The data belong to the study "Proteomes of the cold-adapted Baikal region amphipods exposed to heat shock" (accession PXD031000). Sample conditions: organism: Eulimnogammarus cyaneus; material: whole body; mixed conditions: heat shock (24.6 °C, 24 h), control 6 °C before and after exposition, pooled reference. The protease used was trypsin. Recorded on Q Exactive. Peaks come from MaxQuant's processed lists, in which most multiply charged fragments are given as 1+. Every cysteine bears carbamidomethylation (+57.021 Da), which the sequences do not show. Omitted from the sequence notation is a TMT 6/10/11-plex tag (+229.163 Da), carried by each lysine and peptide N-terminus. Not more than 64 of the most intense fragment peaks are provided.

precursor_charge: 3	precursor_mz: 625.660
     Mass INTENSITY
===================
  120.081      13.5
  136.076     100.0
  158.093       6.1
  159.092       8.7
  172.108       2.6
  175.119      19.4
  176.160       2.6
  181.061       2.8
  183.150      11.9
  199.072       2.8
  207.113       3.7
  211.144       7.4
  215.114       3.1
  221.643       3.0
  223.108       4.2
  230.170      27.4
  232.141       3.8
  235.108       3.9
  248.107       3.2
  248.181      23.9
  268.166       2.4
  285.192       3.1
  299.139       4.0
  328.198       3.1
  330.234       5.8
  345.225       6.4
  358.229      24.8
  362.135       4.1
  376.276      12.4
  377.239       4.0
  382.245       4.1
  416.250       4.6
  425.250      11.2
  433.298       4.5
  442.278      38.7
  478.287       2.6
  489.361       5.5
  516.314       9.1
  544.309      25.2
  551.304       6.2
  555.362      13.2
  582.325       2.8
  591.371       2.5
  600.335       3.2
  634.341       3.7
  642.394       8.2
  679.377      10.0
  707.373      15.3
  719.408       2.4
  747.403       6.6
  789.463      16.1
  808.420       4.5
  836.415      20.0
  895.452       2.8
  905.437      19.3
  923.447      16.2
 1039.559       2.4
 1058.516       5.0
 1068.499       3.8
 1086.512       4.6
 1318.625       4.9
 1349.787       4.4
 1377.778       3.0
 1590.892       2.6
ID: QWYESYYAIPLGR [high, 99%]
Modifications: only the fixed ones; Elemental formula: C87[13C]4H128N19[15N]O23; Share of listed intensity explained: 75%; Bonds covered: 11 of 12
Marked peaks: {"136.08": "immonium Y", "158.09": "y1-NH3", "159.09": "immonium W", "175.12": "y1", "183.15": "internal IP-CO", "207.11": "internal YA-CO", "211.14": "internal IP", "215.11": "y2-NH3", "221.64": "y4 2+", "230.17": "intact tag", "232.14": "y2", "235.11": "internal YA", "268.17": "internal PLG", "328.20": "y3-NH3", "330.23": "a1", "345.23": "y3", "358.23": "b1", "425.25": "y4-NH3", "442.28": "y4", "516.31": "a2", "544.31": "b2", "555.36": "y5", "679.38": "a3", "707.37": "b3", "789.46": "y7", "808.42": "a4", "836.42": "b4", "895.45": "a5", "905.44": "b5-H2O", "923.45": "b5", "1039.56": "y9", "1058.52": "a6", "1068.50": "b6-H2O", "1086.51": "b6"}